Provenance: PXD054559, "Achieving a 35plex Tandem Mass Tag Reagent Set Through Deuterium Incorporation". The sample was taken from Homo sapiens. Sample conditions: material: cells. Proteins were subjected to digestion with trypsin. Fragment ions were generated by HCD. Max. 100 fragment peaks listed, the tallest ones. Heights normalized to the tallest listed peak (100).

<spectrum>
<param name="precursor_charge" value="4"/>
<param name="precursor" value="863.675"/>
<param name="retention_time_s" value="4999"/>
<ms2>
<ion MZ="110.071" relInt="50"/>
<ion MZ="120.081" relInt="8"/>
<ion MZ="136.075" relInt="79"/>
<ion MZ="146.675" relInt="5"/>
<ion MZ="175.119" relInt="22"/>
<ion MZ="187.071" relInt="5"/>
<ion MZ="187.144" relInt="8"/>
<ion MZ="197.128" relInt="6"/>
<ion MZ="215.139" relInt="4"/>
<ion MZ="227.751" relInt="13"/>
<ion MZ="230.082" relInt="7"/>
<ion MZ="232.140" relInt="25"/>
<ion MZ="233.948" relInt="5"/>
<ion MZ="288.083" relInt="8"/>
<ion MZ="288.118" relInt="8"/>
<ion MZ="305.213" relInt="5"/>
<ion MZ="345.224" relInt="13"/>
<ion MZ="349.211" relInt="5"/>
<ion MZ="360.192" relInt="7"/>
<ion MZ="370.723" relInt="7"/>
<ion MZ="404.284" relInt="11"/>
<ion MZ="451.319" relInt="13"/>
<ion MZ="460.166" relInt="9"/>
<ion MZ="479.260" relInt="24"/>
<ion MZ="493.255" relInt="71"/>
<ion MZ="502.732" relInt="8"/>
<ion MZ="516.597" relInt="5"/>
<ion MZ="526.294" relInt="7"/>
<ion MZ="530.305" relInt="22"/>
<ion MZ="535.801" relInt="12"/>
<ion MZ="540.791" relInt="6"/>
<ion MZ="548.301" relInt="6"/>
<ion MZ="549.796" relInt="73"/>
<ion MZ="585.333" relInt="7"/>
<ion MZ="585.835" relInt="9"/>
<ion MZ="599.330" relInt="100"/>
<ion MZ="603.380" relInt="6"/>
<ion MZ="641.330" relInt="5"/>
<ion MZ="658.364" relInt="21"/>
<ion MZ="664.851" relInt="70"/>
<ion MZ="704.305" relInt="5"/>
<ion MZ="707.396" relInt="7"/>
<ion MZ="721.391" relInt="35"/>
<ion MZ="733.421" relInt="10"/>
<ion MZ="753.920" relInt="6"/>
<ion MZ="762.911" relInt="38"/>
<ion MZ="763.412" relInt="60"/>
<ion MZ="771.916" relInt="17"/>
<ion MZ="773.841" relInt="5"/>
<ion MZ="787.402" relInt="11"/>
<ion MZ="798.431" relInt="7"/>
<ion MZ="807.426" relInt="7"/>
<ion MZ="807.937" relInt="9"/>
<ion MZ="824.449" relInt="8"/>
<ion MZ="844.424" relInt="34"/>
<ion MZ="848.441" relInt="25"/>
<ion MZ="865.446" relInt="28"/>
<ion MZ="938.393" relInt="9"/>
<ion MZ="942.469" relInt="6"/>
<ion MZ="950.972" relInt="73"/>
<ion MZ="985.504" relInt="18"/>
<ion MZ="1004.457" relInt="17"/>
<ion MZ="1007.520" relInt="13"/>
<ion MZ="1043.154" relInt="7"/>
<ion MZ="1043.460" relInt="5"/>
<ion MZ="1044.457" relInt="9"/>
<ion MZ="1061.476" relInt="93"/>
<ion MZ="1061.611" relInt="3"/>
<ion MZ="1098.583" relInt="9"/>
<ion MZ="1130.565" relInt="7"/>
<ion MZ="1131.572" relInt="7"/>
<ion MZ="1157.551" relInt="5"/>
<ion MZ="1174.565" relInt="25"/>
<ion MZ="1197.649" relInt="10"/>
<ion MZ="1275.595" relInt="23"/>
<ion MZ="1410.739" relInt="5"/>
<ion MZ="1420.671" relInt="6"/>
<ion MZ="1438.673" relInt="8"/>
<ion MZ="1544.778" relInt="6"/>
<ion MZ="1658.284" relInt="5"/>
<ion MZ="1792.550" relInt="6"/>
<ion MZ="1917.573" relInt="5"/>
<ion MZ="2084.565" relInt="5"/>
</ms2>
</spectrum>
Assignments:
175.119: y1
232.140: y2
345.224: y3
530.305: y5
658.364: y6
787.402: y7
844.424: y8
1004.457: y9
502.732: y9^2
1061.476: y10
1174.565: y11
1438.673: y13
404.284: b1
733.421: b5
848.441: b6
985.504: b7
493.255: b7^2
1098.583: b8
549.796: b8^2
1197.649: b9
599.330: b9^2
664.851: b10^2
721.391: b11^2
771.916: b12^2
807.426: b13^2
950.972: b16^2
1007.520: b17^2
641.330: y6-NH3
1043.460: y10-H2O
1044.457: y10-NH3
1420.671: y13-H2O
540.791: b8-H2O^2
762.911: b12-H2O^2
798.431: b13-H2O^2
942.469: b16-NH3^2
1130.565: b19-H2O^2
187.071: internal AD
187.144: internal LT-CO
197.128: internal LT-H2O
215.139: internal LT
288.083: internal DGD
288.118: internal TAD
110.071: imm H
136.075: imm Y
305.213: tag ion
763.412: b12-H2O^2 M+1
Best match: [TMTpro]-VASGNDHLVMLTADGDLYTLGC[Carbamidomethyl]GEQGQLGR
Probability correct: 0.99
Other possibilities: none close
Chemical formula: C139[13C]7H236N40[15N]2O50S2
Monoisotopic mass: 3450.6832 Da
Intensity explained: 79%
Bonds covered: 22 of 29
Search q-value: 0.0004
Protein match: Regulator of chromosome condensation (RCC1, P18754)
Position in protein: 177-206
Observed mass: 3450.671 Da